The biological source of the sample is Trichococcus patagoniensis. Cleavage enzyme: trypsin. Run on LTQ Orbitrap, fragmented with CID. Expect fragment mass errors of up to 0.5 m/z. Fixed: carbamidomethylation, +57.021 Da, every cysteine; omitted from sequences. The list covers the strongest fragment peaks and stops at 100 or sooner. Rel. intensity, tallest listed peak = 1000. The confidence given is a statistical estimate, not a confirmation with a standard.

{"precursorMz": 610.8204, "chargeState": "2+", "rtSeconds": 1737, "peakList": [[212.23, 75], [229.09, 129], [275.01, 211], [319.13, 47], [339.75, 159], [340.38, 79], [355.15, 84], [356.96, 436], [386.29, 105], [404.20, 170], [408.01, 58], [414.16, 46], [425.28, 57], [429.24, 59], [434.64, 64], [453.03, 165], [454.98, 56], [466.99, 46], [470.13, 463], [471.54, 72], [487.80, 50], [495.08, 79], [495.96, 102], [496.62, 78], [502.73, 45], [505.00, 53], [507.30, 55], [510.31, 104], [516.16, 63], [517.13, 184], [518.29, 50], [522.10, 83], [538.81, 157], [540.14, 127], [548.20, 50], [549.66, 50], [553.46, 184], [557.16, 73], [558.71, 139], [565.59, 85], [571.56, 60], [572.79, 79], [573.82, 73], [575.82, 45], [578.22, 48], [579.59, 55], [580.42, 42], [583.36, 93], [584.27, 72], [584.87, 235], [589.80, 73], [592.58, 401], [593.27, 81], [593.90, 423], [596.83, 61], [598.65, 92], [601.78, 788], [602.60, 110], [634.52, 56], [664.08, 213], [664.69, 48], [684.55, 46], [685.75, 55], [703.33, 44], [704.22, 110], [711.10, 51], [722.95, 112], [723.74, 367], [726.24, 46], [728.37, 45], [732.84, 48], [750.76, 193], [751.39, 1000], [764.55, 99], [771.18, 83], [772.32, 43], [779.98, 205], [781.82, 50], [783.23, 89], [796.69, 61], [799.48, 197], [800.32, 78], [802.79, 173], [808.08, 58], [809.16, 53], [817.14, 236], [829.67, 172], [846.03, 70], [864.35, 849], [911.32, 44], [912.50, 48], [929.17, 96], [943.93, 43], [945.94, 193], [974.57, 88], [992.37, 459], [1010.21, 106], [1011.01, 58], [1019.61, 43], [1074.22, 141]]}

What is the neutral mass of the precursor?
Neutral mass: 1219.626 Da; formula: (m/z − 1.00728) × 2.

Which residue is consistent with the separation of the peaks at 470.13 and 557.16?
The distance between the peaks is 87.03, which fits the residue mass of serine (S), 87.03.

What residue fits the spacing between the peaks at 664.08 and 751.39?
Spacing 87.31 -> serine (S), residue mass 87.03.

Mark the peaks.
y2 +QK	275.01
y3 +E	404.20
y4 +L	517.13
y5 +F	664.08
y6 +S	751.39
y7 +I	864.35
y8 +Q	992.37
y8²⁺	496.62
b2 +NN	229.09
b3 +Q	356.96
b4 +I	470.13
b5 +S	557.16
b6 +F	704.22
b7 +L	817.14
b9 +EQ	1074.22
b4-NH3	453.03
b5-NH3	540.14
p-H2O²⁺	601.78
y4 M+1	518.29

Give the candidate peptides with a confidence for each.
NNQISFLEQK, 99%

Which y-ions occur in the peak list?
y2, y3, y4, y5, y6, y7 and y8.

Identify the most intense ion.
m/z 751.39 represents y6, namely the last 6 residues (SFLEQK), charge 1+.

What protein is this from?
Uncharacterized protein DUF4153 (C8U37_104128, A0A2T5INT4), residues 380 to 389.